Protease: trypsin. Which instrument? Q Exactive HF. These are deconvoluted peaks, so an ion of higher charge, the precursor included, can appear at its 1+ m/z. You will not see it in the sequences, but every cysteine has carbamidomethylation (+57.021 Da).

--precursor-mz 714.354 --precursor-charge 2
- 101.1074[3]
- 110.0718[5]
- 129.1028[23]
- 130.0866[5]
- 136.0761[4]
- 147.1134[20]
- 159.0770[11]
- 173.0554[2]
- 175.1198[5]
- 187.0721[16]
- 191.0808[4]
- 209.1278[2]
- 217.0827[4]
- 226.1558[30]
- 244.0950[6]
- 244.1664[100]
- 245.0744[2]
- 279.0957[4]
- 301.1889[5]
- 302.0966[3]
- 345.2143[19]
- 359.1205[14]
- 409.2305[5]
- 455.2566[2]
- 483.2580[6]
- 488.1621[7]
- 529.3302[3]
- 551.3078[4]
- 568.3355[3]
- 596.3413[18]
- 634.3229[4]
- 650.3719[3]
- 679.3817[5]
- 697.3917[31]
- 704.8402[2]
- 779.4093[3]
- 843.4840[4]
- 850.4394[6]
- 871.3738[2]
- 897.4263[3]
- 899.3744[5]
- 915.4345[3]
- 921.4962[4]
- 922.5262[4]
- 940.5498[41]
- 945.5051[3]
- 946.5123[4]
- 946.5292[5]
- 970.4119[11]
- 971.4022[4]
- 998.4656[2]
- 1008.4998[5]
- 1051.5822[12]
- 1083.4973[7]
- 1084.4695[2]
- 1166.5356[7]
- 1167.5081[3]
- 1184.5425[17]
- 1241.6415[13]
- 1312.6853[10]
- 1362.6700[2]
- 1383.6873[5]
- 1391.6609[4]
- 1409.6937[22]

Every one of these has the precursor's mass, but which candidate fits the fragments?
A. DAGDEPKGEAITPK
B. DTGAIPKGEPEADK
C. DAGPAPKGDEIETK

Best fit: A
Match counts for b and y ions: 15 for A, 3 for B and 5 for C.

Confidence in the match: secure, 99%
Peak identities: 101.1074: Imm-K, 129.1028: y1-H2O, 130.0866: y1-NH3, 147.1134: y1, 159.0770: a2, 173.0554: internal GD, 187.0721: b2, 226.1558: y2-H2O, 244.0950: b3, 244.1664: y2, 302.0966: internal GDE, 345.2143: y3, 359.1205: b4, 483.2580: internal PKGEA, 488.1621: b5, 529.3302: y5, 596.3413: internal PKGEAI, 697.3917: y7-H2O, 899.3744: b9, 940.5498: y9, 970.4119: b10, 1051.5822: y10-H2O, 1083.4973: b11, 1166.5356: b12-H2O, 1167.5081: b12-NH3, 1184.5425: b12, 1241.6415: y12, 1312.6853: y13